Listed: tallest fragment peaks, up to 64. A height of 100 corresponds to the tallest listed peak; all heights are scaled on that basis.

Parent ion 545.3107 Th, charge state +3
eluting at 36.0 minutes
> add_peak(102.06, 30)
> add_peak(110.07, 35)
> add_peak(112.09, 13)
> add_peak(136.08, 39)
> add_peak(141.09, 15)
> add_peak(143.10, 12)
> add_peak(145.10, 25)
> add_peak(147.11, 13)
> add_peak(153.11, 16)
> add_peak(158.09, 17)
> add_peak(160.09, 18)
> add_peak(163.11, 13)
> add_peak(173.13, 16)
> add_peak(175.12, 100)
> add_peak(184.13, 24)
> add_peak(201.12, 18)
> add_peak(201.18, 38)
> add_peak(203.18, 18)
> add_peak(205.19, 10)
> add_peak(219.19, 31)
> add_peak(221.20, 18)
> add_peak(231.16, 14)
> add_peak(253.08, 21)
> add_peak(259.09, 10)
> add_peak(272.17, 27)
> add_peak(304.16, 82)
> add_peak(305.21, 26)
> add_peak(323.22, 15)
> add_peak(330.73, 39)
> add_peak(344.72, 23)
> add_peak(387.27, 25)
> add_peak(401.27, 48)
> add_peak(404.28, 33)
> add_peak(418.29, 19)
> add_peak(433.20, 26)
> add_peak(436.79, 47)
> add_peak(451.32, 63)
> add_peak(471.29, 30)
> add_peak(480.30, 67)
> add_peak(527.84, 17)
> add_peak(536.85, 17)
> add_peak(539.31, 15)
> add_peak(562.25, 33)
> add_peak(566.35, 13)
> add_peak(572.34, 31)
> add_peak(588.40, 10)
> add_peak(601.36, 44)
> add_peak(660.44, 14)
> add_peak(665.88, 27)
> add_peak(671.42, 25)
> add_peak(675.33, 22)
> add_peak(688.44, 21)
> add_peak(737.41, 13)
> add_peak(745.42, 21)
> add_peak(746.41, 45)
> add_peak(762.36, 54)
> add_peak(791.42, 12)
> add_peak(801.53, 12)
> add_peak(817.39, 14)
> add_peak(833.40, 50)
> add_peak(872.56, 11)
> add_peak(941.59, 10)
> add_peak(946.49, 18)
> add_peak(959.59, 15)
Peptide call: [+304.2054]-RAGVLASLEEER
Confidence: almost certain
Mods: an iTRAQ 8-plex tag on the N-terminus | Molecular formula: C62[13C]7H120N21[15N]O23 | Monoisotopic mass: 1632.9102 Da | Precursor mass error: +0.1 ppm | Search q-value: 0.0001 | Taxon: Penaeus vannamei | Specificity: one end was not made by the enzyme
Annotated peaks: 175.12 = y(1) | 304.16 = y(2) | 433.20 = y(3) | 562.25 = y(4) | 675.33 = y(5) | 762.36 = y(6) | 833.40 = y(7) | 946.49 = y(8) | 231.16 = b(1) 2+ | 688.44 = b(4) | 344.72 = b(4) 2+ | 801.53 = b(5) | 401.27 = b(5) 2+ | 872.56 = b(6) | 436.79 = b(6) 2+ | 959.59 = b(7) | 480.30 = b(7) 2+ | 536.85 = b(8) 2+ | 601.36 = b(9) 2+ | 665.88 = b(10) 2+ | 158.09 = y(1)-NH3 | 572.34 = b(3)-NH3 | 671.42 = b(4)-NH3 | 941.59 = b(7)-H2O | 471.29 = b(7)-H2O 2+ | 527.84 = b(8)-H2O 2+ | 660.44 = a(4) | 539.31 = parent-H2O 3+ | 173.13 = int. SL-CO | 201.12 = int. SL | 259.09 = int. EE | 102.06 = E immonium | 112.09 = R-NH3 immonium

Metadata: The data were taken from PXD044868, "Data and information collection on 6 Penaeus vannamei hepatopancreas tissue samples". Sample from Penaeus vannamei. Recorded for this sample: material: hepatopancreas; treatment: white spot syndrome virus infection; time: 12 h post infection. Proteolytic enzyme: trypsin. Data were collected on Q Exactive HF.